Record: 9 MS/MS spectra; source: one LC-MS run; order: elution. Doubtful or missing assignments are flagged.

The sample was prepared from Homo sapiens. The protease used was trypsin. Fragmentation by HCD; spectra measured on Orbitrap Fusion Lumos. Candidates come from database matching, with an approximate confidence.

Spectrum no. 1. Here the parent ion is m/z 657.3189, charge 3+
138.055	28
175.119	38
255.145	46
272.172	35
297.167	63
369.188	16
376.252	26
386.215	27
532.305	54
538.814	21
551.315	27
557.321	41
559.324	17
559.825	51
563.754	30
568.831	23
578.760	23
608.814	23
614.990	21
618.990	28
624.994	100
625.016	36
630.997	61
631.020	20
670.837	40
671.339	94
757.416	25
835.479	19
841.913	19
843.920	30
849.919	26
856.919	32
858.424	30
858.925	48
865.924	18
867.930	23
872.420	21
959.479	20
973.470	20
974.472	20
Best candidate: [TMTpro]-ASS[Phospho]PNRTTQQENPR
ID confidence: high
Other possibilities: [TMTpro]-AS[Phospho]SPNRTTQQENPR - very low
The peaks do not settle the modification site.
Mods: a TMTpro tag on the N-terminus and phosphorylation on S3
Taxon: Homo sapiens
Explained peaks (best match):
532.305 → b3-H3PO4
255.145 → y2-NH3
670.837 → y11++
175.119 → y1
272.172 → y2
386.215 → y3
376.252 → b1
872.420 → y7
974.472 → y8 13C
973.470 → y8
369.188 → y3-NH3

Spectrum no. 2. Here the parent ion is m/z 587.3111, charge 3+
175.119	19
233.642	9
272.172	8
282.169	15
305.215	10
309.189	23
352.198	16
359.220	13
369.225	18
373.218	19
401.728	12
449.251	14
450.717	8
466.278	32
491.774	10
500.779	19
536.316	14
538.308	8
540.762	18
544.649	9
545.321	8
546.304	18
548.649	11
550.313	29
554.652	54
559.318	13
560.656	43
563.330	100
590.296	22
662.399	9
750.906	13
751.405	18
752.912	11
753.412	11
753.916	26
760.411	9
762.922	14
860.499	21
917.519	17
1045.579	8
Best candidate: [TMTpro]-RSS[Phospho]QGPTVPPPPR
ID confidence: moderate
Other possibilities: [TMTpro]-RS[Phospho]SQGPTVPPPPR - very low
The peaks do not settle the modification site.
Taxon: Homo sapiens
Explained peaks (best match):
563.330 → y5
554.652 → precursor-H3PO4+++
466.278 → y4
550.313 → b8-H3PO4++
309.189 → b3-H3PO4++
590.296 → b8-H2O++
860.499 → y8
175.119 → y1
373.218 → b4-H3PO4++
500.779 → b7-H3PO4++
369.225 → y3
546.304 → y5-NH3
540.762 → b7-H2O++
917.519 → y9
352.198 → y3-NH3
282.169 → y5++
449.251 → y4-NH3
401.728 → b5-H3PO4++
305.215 → whole tag
662.399 → y6
233.642 → y4++
272.172 → y2
450.717 → b5++
1045.579 → y10

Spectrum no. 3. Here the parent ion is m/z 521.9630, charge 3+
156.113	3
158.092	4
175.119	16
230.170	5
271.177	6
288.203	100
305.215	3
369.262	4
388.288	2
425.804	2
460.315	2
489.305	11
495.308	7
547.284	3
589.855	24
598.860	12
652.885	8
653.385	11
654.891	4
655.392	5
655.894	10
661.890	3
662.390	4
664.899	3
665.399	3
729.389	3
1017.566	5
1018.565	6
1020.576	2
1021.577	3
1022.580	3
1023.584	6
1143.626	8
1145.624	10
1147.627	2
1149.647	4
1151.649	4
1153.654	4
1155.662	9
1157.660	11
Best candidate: [TMTpro]-K[TMTpro]LS[Phospho]SGDLR
ID confidence: very high
Mods: a TMTpro tag on the N-terminus, a TMTpro tag on K1 and phosphorylation on S3
Taxon: Homo sapiens
Explained peaks:
288.203 → y2
589.855 → b6-H3PO4++
175.119 → y1
489.305 → precursor-H3PO4+++
271.177 → y2-NH3
369.262 → b1++
158.092 → y1-NH3
729.389 → y7-H3PO4
547.284 → y5
305.215 → whole tag
460.315 → b3-H3PO4++
425.804 → b2++

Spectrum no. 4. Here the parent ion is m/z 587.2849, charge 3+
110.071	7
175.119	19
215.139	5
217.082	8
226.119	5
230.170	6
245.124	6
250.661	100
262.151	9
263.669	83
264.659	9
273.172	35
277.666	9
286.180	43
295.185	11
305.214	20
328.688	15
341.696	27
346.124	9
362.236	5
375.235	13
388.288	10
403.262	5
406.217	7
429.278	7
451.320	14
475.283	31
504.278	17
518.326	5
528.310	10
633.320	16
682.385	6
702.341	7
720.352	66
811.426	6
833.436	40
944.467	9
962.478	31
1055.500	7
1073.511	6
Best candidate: [TMTpro]-TS[Phospho]PQELSEELSR
ID confidence: moderate
Other possibilities: [TMTpro]-T[Phospho]SPQELSEELSR - very low
The peaks do not settle the modification site.
Taxon: Homo sapiens
Explained peaks (best match):
720.352 → y6
833.436 → y7
475.283 → b2-H3PO4
962.478 → y8
305.214 → whole tag
175.119 → y1
504.278 → y4
633.320 → y5
375.235 → y3
944.467 → y8-H2O
346.124 → internal SEE
262.151 → y2
702.341 → y6-H2O
245.124 → y2-NH3
1073.511 → y9-NH3

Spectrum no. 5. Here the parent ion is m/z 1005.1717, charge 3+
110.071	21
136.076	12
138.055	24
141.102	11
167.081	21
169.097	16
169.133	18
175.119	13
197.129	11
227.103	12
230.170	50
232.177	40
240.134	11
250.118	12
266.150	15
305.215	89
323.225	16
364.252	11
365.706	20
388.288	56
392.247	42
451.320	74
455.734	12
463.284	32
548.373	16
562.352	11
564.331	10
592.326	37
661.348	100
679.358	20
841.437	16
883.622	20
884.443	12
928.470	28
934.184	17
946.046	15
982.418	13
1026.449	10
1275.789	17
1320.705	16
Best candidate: [TMTpro]-SAESPT[Phospho]S[Phospho]PVTSETGSTFK[TMTpro]K[TMTpro]
ID confidence: low
Other possibilities: [TMTpro]-SAESPTS[Phospho]PVTS[Phospho]ETGSTFK[TMTpro]K[TMTpro] - very low; [TMTpro]-SAES[Phospho]PTS[Phospho]PVTSETGSTFK[TMTpro]K[TMTpro] - very low; [TMTpro]-SAESPTS[Phospho]PVT[Phospho]SETGSTFK[TMTpro]K[TMTpro] - very low
The peaks do not settle the modification site.
Explained peaks (best match):
661.348 → b4-H2O
305.215 → whole tag
451.320 → y1
392.247 → b1
592.326 → b3
463.284 → b2
679.358 → b4
883.622 → y2
1275.789 → y6
364.252 → a1
1026.449 → b7-H3PO4
564.331 → a3

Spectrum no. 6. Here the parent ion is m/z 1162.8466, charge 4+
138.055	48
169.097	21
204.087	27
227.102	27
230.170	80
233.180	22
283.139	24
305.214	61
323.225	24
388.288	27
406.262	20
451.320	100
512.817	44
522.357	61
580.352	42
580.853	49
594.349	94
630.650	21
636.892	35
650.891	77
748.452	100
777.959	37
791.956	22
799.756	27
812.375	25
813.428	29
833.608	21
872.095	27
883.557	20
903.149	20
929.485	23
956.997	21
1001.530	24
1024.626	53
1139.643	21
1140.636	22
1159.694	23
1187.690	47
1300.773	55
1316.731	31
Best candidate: [TMTpro]-TGK[TMTpro]EYIPGQPPLSQSSDSS[Phospho]PTRNSEPAGLETPEAK[TMTpro]
ID confidence: very low
Other possibilities: [TMTpro]-TGK[TMTpro]EYIPGQPPLS[Phospho]QSSDSSPTRNSEPAGLETPEAK[TMTpro] - very low; [TMTpro]-TGK[TMTpro]EYIPGQPPLSQSS[Phospho]DSSPTRNSEPAGLETPEAK[TMTpro] - very low; [TMTpro]-TGK[TMTpro]EYIPGQPPLSQSSDS[Phospho]SPTRNSEPAGLETPEAK[TMTpro] - very low
The peaks do not settle the modification site.
Explained peaks (best match):
451.320 → y1
748.452 → y4
594.349 → b5++
650.891 → b6++
522.357 → y2
305.214 → whole tag
1300.773 → b6
1024.626 → b4
1187.690 → b5
512.817 → b4++
1316.731 → y10
227.102 → internal EP
283.139 → internal PGQ
1159.694 → a5
791.956 → b9++
169.097 → internal PA
406.262 → b1

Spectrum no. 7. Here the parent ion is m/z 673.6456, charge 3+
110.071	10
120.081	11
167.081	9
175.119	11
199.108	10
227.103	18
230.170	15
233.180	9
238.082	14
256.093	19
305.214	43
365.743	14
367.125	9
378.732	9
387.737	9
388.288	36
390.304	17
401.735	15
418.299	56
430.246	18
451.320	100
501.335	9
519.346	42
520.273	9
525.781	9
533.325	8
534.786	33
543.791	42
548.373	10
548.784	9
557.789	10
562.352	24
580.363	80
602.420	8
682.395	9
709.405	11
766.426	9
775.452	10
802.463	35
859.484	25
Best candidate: [TMTpro]-LTVS[Phospho]DGES[Phospho]GEEK[TMTpro]
ID confidence: very high
Mods: a TMTpro tag on the N-terminus, phosphorylation on S4, phosphorylation on S8 and a TMTpro tag on K12
Taxon: Homo sapiens
Explained peaks:
451.320 → y1
580.363 → y2
418.299 → b1
305.214 → whole tag
519.346 → b2
802.463 → b5-H3PO4
859.484 → b6-H3PO4
562.352 → y2-H2O
390.304 → a1
709.405 → y3
501.335 → b2-H2O
766.426 → y4

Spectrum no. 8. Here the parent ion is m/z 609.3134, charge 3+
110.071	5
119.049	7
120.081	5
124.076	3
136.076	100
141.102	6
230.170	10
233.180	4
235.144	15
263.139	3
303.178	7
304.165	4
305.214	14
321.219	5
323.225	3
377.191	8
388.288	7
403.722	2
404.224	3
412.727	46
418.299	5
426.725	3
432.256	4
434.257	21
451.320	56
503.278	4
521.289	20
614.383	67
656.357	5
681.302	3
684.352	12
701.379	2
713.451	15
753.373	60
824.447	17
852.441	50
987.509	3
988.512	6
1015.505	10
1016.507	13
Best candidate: [TMTpro]-ESYS[Phospho]VYVYK[TMTpro]
ID confidence: very high
Mods: a TMTpro tag on the N-terminus, phosphorylation on S4 and a TMTpro tag on K9
Explained peaks:
136.076 → Imm-Y
614.383 → y2
753.373 → b4-H3PO4
451.320 → y1
852.441 → b5-H3PO4
434.257 → b1
521.289 → b2
235.144 → internal VY-CO
713.451 → y3
305.214 → whole tag
684.352 → b3
1015.505 → b6-H3PO4
656.357 → a3
503.278 → b2-H2O
263.139 → internal VY

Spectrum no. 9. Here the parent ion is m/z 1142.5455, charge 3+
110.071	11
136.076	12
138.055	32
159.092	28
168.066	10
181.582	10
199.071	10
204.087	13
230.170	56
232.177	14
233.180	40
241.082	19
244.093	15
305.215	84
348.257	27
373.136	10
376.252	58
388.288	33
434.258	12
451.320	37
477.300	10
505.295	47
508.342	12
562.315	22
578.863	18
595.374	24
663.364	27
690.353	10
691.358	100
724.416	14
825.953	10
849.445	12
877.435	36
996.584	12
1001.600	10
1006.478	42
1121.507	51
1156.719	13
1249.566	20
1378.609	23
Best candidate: [TMTpro]-AEGEWEDQEALDYFS[Phospho]DK[TMTpro]ESGK[TMTpro]
ID confidence: high
Other possibilities: [TMTpro]-AEGEWEDQEALDY[Phospho]FSDK[TMTpro]ESGK[TMTpro] - very low
The peaks do not settle the modification site.
Mods: a TMTpro tag on the N-terminus, phosphorylation on S15, a TMTpro tag on K17 and a TMTpro tag on K21
Taxon: Homo sapiens
Explained peaks (best match):
691.358 → b4
305.215 → whole tag
376.252 → b1
1121.507 → b7
505.295 → b2
1006.478 → b6
451.320 → y1
877.435 → b5
159.092 → Imm-W
348.257 → a1
663.364 → a4
595.374 → y3
1378.609 → b9
562.315 → b3
1249.566 → b8
578.863 → y5++
244.093 → internal DQ
724.416 → y4
1156.719 → y5
136.076 → Imm-Y
849.445 → a5
508.342 → y2
825.953 → y9-H3PO4++
477.300 → a2
373.136 → internal EDQ